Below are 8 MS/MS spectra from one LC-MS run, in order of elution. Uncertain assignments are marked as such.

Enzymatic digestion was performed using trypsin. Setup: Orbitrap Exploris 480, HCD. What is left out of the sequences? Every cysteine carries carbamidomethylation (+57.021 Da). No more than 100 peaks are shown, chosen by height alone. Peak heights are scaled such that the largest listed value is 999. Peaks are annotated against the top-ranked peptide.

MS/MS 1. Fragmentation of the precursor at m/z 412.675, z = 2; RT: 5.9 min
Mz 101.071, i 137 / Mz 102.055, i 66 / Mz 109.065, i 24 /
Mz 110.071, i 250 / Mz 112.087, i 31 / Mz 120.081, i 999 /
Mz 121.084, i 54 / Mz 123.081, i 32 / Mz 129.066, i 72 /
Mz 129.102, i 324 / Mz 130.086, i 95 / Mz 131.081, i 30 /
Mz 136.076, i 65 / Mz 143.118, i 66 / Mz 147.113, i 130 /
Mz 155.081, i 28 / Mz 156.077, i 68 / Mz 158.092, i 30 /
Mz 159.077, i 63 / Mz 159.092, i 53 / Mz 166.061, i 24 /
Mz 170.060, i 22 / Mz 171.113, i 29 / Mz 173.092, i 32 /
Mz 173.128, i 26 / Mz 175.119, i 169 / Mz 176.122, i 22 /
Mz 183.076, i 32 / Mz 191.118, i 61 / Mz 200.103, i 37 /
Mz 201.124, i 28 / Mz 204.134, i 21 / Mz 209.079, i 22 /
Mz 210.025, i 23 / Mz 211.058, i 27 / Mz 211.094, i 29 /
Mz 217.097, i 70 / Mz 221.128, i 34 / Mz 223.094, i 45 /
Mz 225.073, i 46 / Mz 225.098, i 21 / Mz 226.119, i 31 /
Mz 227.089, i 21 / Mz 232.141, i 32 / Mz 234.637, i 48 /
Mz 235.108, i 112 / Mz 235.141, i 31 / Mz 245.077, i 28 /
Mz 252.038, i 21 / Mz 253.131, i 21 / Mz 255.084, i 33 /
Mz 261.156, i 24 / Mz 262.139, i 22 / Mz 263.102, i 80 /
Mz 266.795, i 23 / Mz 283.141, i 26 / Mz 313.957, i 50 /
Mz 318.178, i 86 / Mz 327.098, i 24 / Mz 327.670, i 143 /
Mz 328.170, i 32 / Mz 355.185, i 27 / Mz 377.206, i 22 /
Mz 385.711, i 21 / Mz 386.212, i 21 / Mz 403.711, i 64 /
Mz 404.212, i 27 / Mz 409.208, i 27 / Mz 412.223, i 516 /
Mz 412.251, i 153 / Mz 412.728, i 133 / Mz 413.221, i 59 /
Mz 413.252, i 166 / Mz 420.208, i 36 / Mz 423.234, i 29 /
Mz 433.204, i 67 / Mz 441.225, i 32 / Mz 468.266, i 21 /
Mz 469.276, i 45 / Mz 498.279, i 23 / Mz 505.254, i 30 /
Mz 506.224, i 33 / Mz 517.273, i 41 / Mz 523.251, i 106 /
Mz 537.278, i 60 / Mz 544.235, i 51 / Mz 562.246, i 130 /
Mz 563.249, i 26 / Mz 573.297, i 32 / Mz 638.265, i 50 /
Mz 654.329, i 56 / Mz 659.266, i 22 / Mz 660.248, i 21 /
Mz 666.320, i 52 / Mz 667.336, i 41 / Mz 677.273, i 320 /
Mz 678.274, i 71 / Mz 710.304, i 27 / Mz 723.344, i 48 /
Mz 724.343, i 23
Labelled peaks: y1 +K at 147.113, y2 +N at 261.156, y3 +G at 318.178, y4 +D at 433.204, y5 +E at 562.246, y6 +D at 677.273, b2 +FD at 263.102, y1-H2O at 129.102, y1-NH3 at 130.086, y5-H2O at 544.235, y6-H2O at 659.266, y6-NH3 at 660.248, a2 at 235.108, Imm-E at 102.055, Imm-F at 120.081, Imm-F isotope at 121.084, y5 isotope at 563.249, y6 isotope at 678.274
Top hit: FDEDGNK (confidence 98%)
Modified residues: none; Theoretical neutral mass: 823.3348 Da; Observed mass: 823.335 Da; Order not shown by the fragments: none

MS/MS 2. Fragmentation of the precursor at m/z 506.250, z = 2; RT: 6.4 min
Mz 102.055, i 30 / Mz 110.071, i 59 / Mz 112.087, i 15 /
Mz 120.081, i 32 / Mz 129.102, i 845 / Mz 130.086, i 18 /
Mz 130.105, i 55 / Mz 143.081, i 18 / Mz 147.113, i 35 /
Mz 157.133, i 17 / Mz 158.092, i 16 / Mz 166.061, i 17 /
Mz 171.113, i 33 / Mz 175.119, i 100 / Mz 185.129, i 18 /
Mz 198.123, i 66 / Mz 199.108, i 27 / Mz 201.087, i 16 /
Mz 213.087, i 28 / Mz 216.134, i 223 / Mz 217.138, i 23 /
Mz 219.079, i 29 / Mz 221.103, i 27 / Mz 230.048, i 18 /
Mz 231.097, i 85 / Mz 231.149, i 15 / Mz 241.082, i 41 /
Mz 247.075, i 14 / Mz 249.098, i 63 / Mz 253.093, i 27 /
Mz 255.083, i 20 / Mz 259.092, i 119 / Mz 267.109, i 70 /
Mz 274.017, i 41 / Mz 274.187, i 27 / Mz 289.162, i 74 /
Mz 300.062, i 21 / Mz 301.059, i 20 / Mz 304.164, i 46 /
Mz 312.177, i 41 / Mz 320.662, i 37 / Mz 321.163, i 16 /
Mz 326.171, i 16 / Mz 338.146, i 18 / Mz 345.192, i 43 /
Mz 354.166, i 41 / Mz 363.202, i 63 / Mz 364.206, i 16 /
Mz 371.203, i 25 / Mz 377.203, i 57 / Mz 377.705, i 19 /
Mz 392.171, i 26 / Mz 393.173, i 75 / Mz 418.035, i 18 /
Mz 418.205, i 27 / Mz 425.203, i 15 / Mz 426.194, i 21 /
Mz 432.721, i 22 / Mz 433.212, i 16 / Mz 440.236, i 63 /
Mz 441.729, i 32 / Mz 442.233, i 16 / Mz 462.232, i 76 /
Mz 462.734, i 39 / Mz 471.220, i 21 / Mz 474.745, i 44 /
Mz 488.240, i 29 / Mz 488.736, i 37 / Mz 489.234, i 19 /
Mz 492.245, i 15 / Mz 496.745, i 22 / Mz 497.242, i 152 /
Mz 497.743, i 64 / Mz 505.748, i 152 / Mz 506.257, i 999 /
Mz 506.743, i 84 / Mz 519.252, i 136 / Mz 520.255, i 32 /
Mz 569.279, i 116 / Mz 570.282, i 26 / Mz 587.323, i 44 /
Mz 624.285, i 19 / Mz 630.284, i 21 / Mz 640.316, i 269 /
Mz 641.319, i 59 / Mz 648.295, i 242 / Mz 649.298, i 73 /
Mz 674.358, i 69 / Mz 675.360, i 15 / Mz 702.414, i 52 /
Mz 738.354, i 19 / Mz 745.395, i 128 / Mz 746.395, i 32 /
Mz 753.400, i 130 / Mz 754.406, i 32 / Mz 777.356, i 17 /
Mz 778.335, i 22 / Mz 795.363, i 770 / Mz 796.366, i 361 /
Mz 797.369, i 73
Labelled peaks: y1 +R at 175.119, y2 +N at 289.162, y3 +E at 418.205, y4 +T at 519.252, y5 +E at 648.295, y6 +F at 795.363, y7^2+ +K at 462.232, b2 +SK at 216.134, b3 +F at 363.202, b4 +E at 492.245, y1-NH3 at 158.092, y5-H2O at 630.284, y6-H2O at 777.356, y6-NH3 at 778.335, b2-H2O at 198.123, b2-NH3 at 199.108, b3-H2O at 345.192, parent-H2O^2+ at 496.745, parent^2+ at 505.748, int. KFET at 506.257, Imm-E at 102.055, Imm-R-NH3 at 112.087, Imm-F at 120.081, b2 isotope at 217.138, b3 isotope at 364.206, y7^2+ isotope at 462.734, parent-H2O^2+ isotope at 497.242, parent-H2O^2+ 2nd isotope at 497.743, y4 isotope at 520.255, y5 isotope at 649.298, y6 isotope at 796.366, y6 2nd isotope at 797.369
Top hit: SKFETENR isolated at M+1 (confidence 99%)
Modified residues: none; Theoretical neutral mass: 1009.4829 Da; Observed mass: 1010.485 Da (M+1 peak); Order not shown by the fragments: none

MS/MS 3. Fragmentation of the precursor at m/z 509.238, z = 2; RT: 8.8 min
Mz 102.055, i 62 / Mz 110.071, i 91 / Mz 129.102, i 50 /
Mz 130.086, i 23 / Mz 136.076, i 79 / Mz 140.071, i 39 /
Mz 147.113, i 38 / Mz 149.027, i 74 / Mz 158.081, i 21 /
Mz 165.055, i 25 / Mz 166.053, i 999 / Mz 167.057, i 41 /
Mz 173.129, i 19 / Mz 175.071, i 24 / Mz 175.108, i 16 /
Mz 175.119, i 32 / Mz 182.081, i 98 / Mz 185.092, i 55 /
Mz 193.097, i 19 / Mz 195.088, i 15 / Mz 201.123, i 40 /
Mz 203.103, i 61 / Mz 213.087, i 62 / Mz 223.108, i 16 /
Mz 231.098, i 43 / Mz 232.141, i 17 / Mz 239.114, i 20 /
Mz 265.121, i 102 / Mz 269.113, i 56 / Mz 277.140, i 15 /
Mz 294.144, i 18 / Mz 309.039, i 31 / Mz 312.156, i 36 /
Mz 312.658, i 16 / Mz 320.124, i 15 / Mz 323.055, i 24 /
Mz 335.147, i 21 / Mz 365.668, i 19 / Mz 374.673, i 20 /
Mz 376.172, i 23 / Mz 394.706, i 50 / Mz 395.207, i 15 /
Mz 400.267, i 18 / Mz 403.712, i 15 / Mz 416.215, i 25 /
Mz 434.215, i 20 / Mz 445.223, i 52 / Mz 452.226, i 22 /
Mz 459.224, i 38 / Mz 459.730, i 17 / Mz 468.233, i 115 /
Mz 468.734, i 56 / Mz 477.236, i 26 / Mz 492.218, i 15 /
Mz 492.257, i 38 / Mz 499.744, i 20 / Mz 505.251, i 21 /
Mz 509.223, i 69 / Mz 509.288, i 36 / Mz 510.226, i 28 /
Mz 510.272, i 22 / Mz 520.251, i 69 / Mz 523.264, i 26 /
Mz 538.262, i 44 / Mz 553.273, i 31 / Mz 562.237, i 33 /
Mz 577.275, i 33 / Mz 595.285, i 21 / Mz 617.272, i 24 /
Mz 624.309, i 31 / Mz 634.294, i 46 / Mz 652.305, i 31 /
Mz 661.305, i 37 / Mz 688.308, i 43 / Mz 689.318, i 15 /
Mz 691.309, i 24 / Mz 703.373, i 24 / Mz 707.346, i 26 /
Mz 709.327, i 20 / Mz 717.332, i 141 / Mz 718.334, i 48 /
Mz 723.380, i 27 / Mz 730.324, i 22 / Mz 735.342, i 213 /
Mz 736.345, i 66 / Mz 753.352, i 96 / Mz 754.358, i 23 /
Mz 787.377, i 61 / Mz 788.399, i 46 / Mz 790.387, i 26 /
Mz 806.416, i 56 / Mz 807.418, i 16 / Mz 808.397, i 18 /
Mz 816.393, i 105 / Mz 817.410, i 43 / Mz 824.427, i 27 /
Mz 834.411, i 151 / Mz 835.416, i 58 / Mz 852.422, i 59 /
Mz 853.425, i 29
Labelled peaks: y1 +M[+15.9949] at 166.053, y2 +V at 265.121, y6 at 617.272, y7 +A at 688.308, y8 +V at 787.377, b2 +ET at 231.098, b5 +VAH at 538.262, b6 +G at 595.285, b7 +G at 652.305, b8 +T at 753.352, b9 +V at 852.422, y2-CH4SO at 201.123, y5-CH4SO at 416.215, y6-CH4SO at 553.273, y8-CH4SO at 723.380, b2-H2O at 213.087, b3-H2O at 312.156, b5-H2O at 520.251, b6-H2O at 577.275, b7-H2O at 634.294, b8-H2O at 735.342, b9-H2O at 834.411, a1 at 102.055, a2 at 203.103, a7 at 624.309, a9 at 824.427, parent-CH4SO^2+ at 477.236, int. HG at 195.088, Imm-H at 110.071, y1 isotope at 167.057, b8-H2O isotope at 736.345, b8 isotope at 754.358, b9-H2O isotope at 835.416, b9 isotope at 853.425
Top hit: ETVAHGGTVM[+15.9949] (confidence 99%)
Modified residues: oxidation on M10; Theoretical neutral mass: 1016.4597 Da; Observed mass: 1016.461 Da; Order not shown by the fragments: E1-T2

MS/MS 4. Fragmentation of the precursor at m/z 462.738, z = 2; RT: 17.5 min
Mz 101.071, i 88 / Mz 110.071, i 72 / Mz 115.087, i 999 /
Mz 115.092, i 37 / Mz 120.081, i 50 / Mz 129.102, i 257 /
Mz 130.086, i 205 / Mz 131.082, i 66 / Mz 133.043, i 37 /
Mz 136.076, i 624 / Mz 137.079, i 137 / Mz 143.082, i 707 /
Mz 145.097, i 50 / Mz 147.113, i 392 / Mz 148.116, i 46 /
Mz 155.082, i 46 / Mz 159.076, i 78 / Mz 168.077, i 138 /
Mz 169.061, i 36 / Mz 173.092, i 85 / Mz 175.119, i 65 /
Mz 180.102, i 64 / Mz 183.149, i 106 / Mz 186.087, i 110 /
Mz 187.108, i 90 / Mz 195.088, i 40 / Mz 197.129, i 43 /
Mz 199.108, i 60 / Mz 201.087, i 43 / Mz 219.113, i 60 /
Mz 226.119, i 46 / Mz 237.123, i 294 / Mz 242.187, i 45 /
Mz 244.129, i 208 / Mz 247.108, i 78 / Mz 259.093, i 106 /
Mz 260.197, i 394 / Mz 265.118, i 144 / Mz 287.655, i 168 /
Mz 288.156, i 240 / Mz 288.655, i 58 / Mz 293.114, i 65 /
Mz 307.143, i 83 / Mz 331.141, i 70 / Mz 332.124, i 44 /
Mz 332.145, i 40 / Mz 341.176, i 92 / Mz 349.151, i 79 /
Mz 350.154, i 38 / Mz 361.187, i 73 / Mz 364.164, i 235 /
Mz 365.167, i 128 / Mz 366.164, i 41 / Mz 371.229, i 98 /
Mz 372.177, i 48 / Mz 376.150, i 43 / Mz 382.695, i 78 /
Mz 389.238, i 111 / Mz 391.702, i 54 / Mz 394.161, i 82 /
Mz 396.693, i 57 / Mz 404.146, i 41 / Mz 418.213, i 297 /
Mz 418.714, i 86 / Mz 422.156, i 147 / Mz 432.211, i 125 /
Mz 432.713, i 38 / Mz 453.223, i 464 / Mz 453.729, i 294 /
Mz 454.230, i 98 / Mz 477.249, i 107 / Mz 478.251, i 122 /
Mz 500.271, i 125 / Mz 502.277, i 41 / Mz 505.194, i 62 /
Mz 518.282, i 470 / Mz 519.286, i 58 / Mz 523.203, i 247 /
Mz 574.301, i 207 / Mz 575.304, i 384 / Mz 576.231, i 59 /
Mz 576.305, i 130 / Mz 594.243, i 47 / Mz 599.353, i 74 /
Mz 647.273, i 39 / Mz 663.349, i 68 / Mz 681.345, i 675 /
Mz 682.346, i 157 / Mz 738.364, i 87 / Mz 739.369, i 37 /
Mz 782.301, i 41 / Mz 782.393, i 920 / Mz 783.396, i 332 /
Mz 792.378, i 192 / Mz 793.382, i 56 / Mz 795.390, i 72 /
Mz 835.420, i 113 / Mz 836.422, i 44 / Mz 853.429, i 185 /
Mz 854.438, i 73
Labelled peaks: y1 +K at 147.113, y2 +I at 260.197, y3 +Q[+0.9840] at 389.238, y4 +E at 518.282, y5 +Y at 681.345, y5^2+ at 341.176, y6 +T at 782.393, y6^2+ at 391.702, y7 +A at 853.429, b2 +AA at 143.082, b3 +T at 244.129, y1-H2O at 129.102, y1-NH3 at 130.086, y2-H2O at 242.187, y3-H2O at 371.229, y4-H2O at 500.271, y6-H2O^2+ at 382.695, y7-H2O at 835.420, y7-H2O^2+ at 418.213, b3-H2O at 226.119, b6-H2O at 647.273, a2 at 115.087, int. AT-CO at 145.097, int. AT-H2O at 155.082, int. AT at 173.092, int. TY-CO at 237.123, int. TY-H2O at 247.108, int. EQ[+0.9840] at 259.093, int. TY at 265.118, int. YE at 293.114, int. EQ[+0.9840]I at 372.177, int. TYE-H2O at 376.150, int. TYE at 394.161, int. YEQ[+0.9840]-H2O at 404.146, int. YEQ[+0.9840] at 422.156, int. TYEQ[+0.9840] at 523.203, Imm-Y at 136.076, Imm-Y isotope at 137.079, y1 isotope at 148.116, y7-H2O^2+ isotope at 418.714, y4 isotope at 519.286, y5 isotope at 682.346, y6 isotope at 783.396, y7-H2O isotope at 836.422, y7 isotope at 854.438
Top hit: AATYEQ[+0.9840]IK (confidence 99%)
Modified residues: deamidation on Q6; Theoretical neutral mass: 923.4600 Da; Observed mass: 923.461 Da; Order not shown by the fragments: none

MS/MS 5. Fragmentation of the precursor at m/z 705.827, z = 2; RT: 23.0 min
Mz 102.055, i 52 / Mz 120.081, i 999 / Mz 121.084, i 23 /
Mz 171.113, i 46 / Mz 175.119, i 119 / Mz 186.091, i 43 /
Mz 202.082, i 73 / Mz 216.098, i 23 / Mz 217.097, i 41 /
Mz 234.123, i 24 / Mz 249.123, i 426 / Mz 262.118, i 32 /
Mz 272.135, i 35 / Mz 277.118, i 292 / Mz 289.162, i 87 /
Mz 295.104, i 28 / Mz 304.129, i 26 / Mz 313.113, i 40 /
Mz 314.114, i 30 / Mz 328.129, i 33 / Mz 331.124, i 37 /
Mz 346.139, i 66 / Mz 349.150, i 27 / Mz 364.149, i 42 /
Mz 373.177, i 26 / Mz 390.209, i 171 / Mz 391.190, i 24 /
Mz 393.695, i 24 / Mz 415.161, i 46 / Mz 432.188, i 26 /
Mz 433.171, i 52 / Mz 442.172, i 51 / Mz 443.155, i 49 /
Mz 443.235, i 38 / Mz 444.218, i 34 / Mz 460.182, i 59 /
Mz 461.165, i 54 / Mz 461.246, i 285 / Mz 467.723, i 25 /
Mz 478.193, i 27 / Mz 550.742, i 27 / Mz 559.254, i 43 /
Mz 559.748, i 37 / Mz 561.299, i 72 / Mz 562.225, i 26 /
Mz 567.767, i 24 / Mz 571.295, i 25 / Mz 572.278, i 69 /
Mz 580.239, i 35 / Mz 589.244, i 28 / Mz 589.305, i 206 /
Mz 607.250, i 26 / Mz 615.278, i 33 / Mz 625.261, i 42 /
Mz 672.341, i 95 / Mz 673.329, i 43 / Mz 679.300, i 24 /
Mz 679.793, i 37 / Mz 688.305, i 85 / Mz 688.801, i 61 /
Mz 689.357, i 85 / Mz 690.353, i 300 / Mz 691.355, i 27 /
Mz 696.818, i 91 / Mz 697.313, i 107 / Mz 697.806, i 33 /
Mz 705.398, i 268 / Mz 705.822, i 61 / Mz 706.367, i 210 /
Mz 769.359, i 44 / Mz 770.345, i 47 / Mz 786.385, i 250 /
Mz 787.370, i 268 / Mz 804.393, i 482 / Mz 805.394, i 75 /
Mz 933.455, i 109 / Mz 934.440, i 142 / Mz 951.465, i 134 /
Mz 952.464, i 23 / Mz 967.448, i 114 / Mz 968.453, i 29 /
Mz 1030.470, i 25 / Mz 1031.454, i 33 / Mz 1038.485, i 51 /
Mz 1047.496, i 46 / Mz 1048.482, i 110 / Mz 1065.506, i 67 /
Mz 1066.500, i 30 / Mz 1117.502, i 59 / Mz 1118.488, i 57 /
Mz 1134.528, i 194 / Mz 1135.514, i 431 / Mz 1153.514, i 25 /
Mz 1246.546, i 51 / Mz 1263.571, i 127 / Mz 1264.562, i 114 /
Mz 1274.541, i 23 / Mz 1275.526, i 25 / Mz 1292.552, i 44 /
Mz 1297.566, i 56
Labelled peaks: y1 +R at 175.119, y3 +SE at 391.190, y5 +GL at 561.299, y6 +Q at 689.357, y8 +YN[+0.9840] at 967.448, y9 +A at 1038.485, y10 +D at 1153.514, y12 +GS at 1297.566, b2 +IG at 171.113, parent-H2O^2+ at 696.818, parent-NH3^2+ at 697.313, int. GSDA at 331.124, int. AYN[+0.9840]Q at 478.193, Imm-E at 102.055, y8 isotope at 968.453
Top hit: IGSDAYN[+0.9840]QGLSER (confidence 80%); alternatively IGSDAYNQ[+0.9840]GLSER (confidence 20%)
Observed mass: 1409.639 Da

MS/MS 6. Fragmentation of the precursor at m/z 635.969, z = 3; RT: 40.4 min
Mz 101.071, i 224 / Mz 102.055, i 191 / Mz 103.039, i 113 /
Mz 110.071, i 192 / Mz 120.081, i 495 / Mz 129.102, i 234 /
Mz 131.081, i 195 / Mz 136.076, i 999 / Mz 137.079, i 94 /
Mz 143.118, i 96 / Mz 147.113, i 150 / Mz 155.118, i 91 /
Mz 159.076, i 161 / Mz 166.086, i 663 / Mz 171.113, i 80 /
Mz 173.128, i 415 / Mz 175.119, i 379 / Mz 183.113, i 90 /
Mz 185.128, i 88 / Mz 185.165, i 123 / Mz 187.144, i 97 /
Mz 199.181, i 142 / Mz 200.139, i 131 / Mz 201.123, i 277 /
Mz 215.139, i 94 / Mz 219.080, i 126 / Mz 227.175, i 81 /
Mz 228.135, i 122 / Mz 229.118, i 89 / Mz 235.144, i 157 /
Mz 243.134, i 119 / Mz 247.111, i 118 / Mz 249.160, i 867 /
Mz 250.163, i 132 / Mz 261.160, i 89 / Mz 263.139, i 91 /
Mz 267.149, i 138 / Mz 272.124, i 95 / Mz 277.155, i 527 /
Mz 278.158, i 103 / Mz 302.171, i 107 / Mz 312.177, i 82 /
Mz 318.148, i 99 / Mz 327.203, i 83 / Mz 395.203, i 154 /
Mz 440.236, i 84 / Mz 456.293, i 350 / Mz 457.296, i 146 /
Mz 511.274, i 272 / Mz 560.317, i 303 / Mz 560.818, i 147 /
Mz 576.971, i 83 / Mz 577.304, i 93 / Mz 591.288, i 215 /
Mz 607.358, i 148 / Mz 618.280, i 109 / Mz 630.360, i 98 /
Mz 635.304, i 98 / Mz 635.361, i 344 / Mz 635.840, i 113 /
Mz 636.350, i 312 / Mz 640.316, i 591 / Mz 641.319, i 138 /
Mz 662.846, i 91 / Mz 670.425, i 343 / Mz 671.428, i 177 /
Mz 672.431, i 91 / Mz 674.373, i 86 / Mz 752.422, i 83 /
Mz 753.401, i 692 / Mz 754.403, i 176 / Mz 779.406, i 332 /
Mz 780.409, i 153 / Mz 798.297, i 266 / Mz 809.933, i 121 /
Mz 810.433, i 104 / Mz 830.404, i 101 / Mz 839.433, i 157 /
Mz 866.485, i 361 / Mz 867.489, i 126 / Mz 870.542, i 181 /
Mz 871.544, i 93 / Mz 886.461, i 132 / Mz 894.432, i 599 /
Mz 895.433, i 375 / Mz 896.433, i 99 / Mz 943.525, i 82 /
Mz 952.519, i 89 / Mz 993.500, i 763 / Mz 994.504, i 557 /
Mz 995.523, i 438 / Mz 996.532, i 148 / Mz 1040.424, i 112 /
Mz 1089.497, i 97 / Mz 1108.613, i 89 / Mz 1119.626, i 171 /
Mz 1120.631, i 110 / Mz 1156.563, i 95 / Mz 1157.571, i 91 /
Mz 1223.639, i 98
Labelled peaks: y1 +R at 175.119, y2 +H at 312.177, y3 +Q at 440.236, y4 +A at 511.274, y5 +E at 640.316, y6 +I at 753.401, y7 +I at 866.485, y8 +E at 995.523, y9 +I at 1108.613, y10 +D at 1223.639, y11^2+ +T at 662.846, y14^2+ +GDY at 830.404, b2 +VM[+15.9949] at 247.111, b7 at 798.297, b9 +IE at 1040.424, b2-CH4SO at 183.113, Imm-Q at 101.071, Imm-E at 102.055, Imm-H at 110.071, Imm-Y at 136.076, Imm-Y isotope at 137.079, y5 isotope at 641.319, y6 isotope at 754.403, y7 isotope at 867.489, y8 isotope at 996.532
Top hit: VM[+15.9949]GDYTDIEIIEAQHR (confidence 75%)
Observed mass: 1904.885 Da

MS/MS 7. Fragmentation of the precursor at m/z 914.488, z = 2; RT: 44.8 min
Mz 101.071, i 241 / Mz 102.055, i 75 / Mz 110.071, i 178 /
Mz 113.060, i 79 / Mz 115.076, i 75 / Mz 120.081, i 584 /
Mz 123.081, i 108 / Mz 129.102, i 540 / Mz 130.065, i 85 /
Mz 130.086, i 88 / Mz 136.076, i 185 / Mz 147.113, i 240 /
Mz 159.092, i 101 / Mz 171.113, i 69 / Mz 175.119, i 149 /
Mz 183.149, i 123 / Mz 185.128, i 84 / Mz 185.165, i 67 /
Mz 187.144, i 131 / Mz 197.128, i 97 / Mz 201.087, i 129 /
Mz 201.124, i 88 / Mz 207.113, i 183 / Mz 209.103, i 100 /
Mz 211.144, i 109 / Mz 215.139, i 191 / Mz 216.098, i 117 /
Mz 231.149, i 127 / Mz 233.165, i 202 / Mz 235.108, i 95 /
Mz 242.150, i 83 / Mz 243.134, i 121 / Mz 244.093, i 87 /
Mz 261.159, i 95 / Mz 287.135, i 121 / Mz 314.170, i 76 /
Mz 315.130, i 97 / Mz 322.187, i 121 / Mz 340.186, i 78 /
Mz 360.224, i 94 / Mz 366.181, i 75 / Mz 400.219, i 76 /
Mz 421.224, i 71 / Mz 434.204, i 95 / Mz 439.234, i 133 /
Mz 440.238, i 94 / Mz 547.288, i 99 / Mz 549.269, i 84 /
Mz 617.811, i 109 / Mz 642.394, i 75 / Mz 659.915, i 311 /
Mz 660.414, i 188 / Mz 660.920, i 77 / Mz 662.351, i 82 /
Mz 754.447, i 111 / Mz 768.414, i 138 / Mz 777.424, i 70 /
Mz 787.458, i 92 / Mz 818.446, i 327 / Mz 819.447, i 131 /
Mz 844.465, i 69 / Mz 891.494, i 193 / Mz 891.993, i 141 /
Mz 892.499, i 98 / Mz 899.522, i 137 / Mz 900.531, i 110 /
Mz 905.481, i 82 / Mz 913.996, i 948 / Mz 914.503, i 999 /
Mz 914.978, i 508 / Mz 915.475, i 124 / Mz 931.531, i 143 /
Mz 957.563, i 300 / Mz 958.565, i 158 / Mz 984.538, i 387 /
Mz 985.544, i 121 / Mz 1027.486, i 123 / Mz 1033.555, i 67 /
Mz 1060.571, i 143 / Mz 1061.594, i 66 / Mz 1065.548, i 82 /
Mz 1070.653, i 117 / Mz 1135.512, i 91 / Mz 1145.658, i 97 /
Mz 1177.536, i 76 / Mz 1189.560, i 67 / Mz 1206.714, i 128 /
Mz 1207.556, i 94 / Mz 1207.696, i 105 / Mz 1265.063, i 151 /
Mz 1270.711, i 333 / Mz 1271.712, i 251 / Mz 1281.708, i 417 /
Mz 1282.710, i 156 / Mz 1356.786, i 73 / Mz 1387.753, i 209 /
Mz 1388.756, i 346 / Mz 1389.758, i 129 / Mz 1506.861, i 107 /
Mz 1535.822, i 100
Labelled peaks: y1 +K at 147.113, y4 +GGV at 360.224, y8 at 818.446, y9 +L at 931.531, y10 +E at 1060.571, y12 +PI at 1270.711, b2 +EL at 243.134, b3 +A at 314.170, y1-H2O at 129.102, y1-NH3 at 130.086, y8-CH4SO at 754.447, y12-CH4SO at 1206.714, a1 at 102.055, a2 at 215.139, y8 isotope at 819.447, y12 isotope at 1271.712
Top hit: ELAENPIELPM[+15.9949]TIGGVK isolated at M+1 (confidence 95%)
Modified residues: oxidation on M11; Theoretical neutral mass: 1825.9496 Da; Observed mass: 1826.961 Da (M+1 peak); Order not shown by the fragments: E1-L2, E4-N5, P6-I7, P10-I13, G14-V16

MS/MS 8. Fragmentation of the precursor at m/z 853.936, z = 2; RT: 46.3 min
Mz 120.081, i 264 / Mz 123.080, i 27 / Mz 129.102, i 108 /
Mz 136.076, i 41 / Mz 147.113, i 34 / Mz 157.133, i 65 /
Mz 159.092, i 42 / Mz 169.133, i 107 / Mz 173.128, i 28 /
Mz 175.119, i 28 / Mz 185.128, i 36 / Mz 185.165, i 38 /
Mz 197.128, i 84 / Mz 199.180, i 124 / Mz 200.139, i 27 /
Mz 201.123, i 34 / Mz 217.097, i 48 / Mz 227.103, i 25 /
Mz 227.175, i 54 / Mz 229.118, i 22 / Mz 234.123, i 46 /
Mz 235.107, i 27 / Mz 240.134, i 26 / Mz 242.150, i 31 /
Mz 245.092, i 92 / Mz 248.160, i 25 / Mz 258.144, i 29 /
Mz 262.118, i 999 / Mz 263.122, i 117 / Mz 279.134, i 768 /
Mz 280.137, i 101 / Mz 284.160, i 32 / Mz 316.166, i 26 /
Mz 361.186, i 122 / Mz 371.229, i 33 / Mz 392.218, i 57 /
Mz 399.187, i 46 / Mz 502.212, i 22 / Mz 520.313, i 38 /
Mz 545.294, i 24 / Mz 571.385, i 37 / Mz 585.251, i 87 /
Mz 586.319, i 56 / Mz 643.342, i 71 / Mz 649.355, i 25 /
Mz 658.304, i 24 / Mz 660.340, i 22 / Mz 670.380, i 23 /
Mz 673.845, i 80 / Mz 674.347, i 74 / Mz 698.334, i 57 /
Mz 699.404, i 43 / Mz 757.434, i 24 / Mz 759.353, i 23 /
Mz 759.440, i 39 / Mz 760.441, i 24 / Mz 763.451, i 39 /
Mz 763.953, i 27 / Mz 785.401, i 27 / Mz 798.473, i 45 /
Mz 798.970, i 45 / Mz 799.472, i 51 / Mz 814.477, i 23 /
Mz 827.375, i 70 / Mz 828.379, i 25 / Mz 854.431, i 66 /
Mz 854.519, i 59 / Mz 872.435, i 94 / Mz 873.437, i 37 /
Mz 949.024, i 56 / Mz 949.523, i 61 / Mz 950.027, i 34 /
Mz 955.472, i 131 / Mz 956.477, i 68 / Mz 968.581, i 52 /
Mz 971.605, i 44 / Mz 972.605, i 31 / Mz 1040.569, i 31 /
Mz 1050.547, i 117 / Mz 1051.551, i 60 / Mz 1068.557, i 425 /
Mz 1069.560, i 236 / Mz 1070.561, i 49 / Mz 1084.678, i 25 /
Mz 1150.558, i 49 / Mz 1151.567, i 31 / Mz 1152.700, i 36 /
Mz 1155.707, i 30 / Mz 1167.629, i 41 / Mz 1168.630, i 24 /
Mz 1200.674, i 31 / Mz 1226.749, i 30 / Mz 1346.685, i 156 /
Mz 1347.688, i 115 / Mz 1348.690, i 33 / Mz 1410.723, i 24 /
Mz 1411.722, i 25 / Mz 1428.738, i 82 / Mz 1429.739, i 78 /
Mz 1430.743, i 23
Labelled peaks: y2 +PY at 279.134, y3 +L at 392.218, y4 +K at 520.313, y5 +E at 649.355, y10 at 1150.558, y12 +PV at 1346.685, y12^2+ at 673.845, b2 +FN at 262.118, b3 +V at 361.186, b13 at 1428.738, b2-NH3 at 245.092, b13-H2O at 1410.723, b13-NH3 at 1411.722, a2 at 234.123, int. VP-CO at 169.133, int. VP at 197.128, int. DI-CO at 201.123, int. DI at 229.118, int. EK-H2O at 240.134, int. EK at 258.144, int. PVS at 284.160, int. IEK at 371.229, int. PVSD at 399.187, int. PVSDAD at 585.251, Imm-F at 120.081, Imm-Y at 136.076, b2 isotope at 263.122, y2 isotope at 280.137, y12^2+ isotope at 674.347, y10 isotope at 1151.567, y12 isotope at 1347.688, y12 2nd isotope at 1348.690, b13 isotope at 1429.739, b13 2nd isotope at 1430.743
Top hit: FNVPVSDADIEKLPY (confidence 99%)
Modified residues: none; Theoretical neutral mass: 1705.8563 Da; Observed mass: 1705.857 Da; Order not shown by the fragments: F1-N2, P4-V5, S6-I10, P14-Y15